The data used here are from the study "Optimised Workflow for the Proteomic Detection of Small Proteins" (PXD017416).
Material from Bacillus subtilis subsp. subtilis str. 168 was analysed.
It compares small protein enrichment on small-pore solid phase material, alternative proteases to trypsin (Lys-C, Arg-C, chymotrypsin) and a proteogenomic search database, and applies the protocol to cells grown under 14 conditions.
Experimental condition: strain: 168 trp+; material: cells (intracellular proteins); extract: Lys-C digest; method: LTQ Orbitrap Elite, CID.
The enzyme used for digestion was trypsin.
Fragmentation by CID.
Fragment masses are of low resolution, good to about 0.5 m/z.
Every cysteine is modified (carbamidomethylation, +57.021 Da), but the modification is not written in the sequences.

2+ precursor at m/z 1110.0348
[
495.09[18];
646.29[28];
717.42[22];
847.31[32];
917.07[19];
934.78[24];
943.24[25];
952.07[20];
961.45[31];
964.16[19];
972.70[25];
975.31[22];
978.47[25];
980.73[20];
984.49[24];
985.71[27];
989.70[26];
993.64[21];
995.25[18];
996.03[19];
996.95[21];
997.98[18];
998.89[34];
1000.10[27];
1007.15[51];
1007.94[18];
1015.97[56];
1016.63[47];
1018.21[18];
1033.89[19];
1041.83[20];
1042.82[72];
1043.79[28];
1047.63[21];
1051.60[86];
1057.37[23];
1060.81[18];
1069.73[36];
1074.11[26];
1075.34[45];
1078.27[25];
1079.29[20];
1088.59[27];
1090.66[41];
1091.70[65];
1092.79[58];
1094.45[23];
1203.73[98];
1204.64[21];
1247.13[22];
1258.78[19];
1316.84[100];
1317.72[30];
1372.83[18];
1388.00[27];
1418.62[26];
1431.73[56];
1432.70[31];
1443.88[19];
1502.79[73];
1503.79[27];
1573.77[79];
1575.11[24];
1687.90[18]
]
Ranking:
#1 TM[+15.9949]EERLANEILDAANNTGAAV (0.99)
Share of listed intensity explained: 44% | Backbone bonds with an ion: 13 of 20 | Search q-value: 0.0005
Ion assignments:
- 646.29: y7 or b5-17
- 717.42: y8
- 847.31: b7
- 952.07: b17^2+
- 961.45: b8
- 980.73: b18^2+
- 1016.63: y11
- 1051.60: b20^2+
- 1090.66: b9
- 1203.73: b10
- 1204.64: b10 isotope
- 1258.78: y13
- 1316.84: b11
- 1317.72: b11 isotope
- 1372.83: y14
- 1431.73: b12
- 1432.70: b12 isotope
- 1443.88: y15
- 1502.79: b13
- 1503.79: b13 isotope
- 1573.77: b14
- 1687.90: b15